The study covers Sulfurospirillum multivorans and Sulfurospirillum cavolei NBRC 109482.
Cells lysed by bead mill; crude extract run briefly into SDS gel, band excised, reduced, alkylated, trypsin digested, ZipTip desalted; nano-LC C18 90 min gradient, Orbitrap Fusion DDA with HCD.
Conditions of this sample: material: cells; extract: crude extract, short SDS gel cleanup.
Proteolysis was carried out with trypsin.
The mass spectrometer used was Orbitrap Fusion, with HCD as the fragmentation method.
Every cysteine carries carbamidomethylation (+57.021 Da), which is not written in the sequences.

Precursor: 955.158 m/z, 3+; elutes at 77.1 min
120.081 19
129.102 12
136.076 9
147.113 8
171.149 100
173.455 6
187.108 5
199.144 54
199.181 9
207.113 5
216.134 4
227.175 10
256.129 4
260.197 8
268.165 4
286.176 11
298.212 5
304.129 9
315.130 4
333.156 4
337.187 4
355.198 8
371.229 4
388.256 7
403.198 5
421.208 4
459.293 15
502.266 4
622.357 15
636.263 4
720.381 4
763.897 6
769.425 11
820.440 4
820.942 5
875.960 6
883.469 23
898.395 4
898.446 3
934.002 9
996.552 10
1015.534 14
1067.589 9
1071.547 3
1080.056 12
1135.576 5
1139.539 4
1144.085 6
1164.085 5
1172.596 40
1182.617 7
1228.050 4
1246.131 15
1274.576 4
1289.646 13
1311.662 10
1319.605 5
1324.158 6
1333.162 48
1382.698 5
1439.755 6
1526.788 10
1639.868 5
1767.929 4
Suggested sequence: VVSSFGQEYVQLSKEDAINFYAQLK, confident, 99%
Modified residues: none
Elemental formula: C131H199N31O41
Theoretical neutral mass: 2862.4440 Da
Cleavages seen: 24 of 24
Residues whose order the peaks leave open: none
Ions assigned:
mz,ion
120.081,F immonium
129.102,y1-H2O
136.076,Y immonium
147.113,y1
171.149,a2
187.108,VS internal
199.144,b2
216.134,SK internal
260.197,y2
268.165,b3-H2O
286.176,b3
315.130,GQE internal
333.156,FGQ internal
355.198,b4-H2O
371.229,y3-NH3
388.256,y3
421.208,VSSF internal
459.293,y4
502.266,b5-H2O
622.357,y5
720.381,y12²⁺
763.897,y13²⁺
769.425,y6
820.440,y14²⁺
820.942,y14²⁺ iso1
875.960,y15-NH3²⁺
883.469,y7
934.002,y16²⁺
996.552,y8
1015.534,y17²⁺
1067.589,y9
1071.547,y18-NH3²⁺
1080.056,y18²⁺
1135.576,y19-NH3²⁺
1144.085,y19²⁺
1164.085,y20-NH3²⁺
1172.596,y20²⁺
1182.617,y10
1246.131,y21²⁺
1289.646,y22²⁺
1311.662,y11
1324.158,y23-H2O²⁺
1333.162,y23²⁺
1382.698,y24²⁺
1439.755,y12
1526.788,y13
1639.868,y14
1767.929,y15